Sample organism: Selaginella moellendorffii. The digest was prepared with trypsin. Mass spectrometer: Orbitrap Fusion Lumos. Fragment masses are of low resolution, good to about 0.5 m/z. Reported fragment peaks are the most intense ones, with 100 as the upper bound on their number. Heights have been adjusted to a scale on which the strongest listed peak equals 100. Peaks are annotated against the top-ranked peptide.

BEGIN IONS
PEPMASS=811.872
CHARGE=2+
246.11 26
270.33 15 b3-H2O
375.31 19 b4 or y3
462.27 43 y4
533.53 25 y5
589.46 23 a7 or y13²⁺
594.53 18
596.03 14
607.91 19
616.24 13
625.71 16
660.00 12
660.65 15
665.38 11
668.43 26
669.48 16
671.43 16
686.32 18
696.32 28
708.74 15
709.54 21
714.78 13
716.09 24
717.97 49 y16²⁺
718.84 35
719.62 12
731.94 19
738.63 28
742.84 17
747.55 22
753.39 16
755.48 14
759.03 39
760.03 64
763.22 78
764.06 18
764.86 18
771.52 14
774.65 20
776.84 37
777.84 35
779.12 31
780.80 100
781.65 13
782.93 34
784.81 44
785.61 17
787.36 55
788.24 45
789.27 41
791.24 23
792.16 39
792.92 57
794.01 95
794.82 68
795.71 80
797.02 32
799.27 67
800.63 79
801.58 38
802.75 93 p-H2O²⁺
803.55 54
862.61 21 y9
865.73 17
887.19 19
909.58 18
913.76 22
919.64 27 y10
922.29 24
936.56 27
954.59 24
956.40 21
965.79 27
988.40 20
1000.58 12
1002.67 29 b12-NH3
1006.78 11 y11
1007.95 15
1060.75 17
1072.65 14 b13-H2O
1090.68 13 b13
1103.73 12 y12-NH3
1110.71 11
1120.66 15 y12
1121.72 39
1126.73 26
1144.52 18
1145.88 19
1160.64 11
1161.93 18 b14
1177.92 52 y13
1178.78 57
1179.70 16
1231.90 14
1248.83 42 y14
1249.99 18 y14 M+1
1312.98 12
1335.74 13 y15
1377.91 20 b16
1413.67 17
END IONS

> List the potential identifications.
TSVSAGNSGSNGAASEAR (prob. 0.99)